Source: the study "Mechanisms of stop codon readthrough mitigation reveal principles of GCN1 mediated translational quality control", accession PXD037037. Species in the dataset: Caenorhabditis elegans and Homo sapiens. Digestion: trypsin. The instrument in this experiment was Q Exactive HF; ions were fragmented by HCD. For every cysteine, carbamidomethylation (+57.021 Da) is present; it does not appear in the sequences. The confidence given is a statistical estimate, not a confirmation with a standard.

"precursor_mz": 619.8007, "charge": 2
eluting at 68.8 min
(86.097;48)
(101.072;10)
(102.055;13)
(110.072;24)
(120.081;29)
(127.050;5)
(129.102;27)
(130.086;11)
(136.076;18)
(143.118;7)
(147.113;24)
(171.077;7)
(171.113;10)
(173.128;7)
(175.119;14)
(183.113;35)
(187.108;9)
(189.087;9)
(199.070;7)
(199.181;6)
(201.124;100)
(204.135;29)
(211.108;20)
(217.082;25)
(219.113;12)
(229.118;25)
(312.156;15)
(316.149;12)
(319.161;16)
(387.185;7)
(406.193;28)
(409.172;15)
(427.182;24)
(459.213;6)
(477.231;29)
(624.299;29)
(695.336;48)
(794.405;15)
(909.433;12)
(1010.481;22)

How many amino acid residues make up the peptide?
It has 12 residues.

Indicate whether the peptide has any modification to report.
No, nothing to report.

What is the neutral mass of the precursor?
With 1.00728 as the proton mass, (m/z − 1.00728) × 2 = 1237.587 Da.

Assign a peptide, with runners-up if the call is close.
EVTDVAFASDGK (0.99)

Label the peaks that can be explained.
y1 (147.113); y2 (204.135); y3 (319.161); y4 (406.193); y5 (477.231); y6 (624.299); y7 (695.336); y8 (794.405); y9 (909.433); y10 (1010.481); b2 (229.118); y1-H2O (129.102); y1-NH3 (130.086); y2-NH3 (187.108); b2-H2O (211.108); b3-H2O (312.156); b4-H2O (427.182); a1 (102.055); a2 (201.124); internal VA-CO (143.118); internal VA (171.113); internal TD-CO (189.087); internal TD-H2O (199.070); internal TD (217.082); internal AF (219.113); internal VTD (316.149); internal TDVA (387.185); Imm-F (120.081)

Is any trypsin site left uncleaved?
No missed cleavages.

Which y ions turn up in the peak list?
y1, y2, y3, y4, y5, y6, y7, y8, y9 and y10.